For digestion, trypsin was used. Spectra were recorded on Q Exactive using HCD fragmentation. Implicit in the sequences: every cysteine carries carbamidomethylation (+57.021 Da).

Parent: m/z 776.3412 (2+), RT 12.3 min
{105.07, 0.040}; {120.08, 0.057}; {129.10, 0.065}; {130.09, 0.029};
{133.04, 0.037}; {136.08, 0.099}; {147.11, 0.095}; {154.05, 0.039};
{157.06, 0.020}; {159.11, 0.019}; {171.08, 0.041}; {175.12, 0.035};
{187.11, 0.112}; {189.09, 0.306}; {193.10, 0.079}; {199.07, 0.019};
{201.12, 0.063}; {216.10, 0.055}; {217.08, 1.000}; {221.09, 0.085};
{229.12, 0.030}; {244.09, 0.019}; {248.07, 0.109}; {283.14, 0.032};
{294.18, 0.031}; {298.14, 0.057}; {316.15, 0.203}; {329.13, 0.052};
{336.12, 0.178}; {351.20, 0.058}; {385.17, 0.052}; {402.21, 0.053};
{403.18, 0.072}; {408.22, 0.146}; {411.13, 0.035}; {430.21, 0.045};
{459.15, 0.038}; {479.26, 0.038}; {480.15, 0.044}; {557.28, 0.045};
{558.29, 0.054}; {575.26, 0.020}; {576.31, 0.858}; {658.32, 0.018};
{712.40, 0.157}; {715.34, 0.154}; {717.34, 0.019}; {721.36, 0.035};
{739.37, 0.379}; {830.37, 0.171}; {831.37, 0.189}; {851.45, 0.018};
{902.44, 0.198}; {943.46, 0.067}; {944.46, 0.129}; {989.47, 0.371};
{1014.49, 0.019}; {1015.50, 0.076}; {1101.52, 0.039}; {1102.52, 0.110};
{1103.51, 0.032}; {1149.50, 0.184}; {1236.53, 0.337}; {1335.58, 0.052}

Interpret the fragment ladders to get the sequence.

The precursor has m/z 776.3412 and charge 2+, which gives a neutral mass of 1550.668 Da.

Here is the y series, read from the C-terminus and starting from water plus a proton (19.018):
y1 147.11: +128.09 = K
y2 294.18: +147.07 = F
y3 351.20: +57.02 = G
y4 408.22: +57.02 = G
y5 479.26: +71.04 = A
y6 576.31: +97.05 = P
y7 739.37: +163.06 = Y
y8 902.44: +163.07 = Y
y9 989.47: +87.03 = S
y10 1149.50: +160.03 = C(+57.02)
y11 1236.53: +87.03 = S
What remains between the final y ion and the whole peptide (MH+)? 315.15 = residues left unassigned

From the N-terminus, the b series, with one proton (1.007) as its origin:
b2 217.08: +216.07 = a mass that would fit D + T, or E + S
b3 316.15: +99.07 = V
b4 403.18: +87.03 = S

Sequence with mass gaps: [216.07 Da]VSCSYYPAGGFK.

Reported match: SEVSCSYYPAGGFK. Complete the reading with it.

216.07: SE, 216.075 by calculation
Calculated mass 1550.671 Da; observed 1550.668 Da.

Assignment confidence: near certain
Annotation: 120.08 [immonium F] | 129.10 [y1-H2O] | 130.09 [y1-NH3] | 133.04 [immonium C(cam)] | 136.08 [immonium Y] | 147.11 [y1] | 159.11 [int(VS-CO)] | 187.11 [int(VS)] | 189.09 [a2] | 199.07 [b2-H2O] | 201.12 [int(EV-CO)] | 217.08 [b2] | 229.12 [int(EV)] | 248.07 [int(SC)] | 283.14 [int(PAGG)] | 294.18 [y2] | 298.14 [b3-H2O] | 316.15 [b3] | 351.20 [y3] | 385.17 [b4-H2O] | 403.18 [b4] | 408.22 [y4] | 411.13 [int(CSY)] | 430.21 [int(PAGGF)] | 479.26 [y5] | 575.26 [y10^2] | 576.31 [y6] | 739.37 [y7] | 902.44 [y8] | 989.47 [y9] | 1149.50 [y10] | 1236.53 [y11]
Likely also present: GYDLSAINGTGPNNR, charge 2, m/z 774.87; its peaks: 175.12 [y1] | 221.09 [b2] | 336.12 [b3] | 557.28 [y5] | 658.32 [y6] | 715.34 [y7]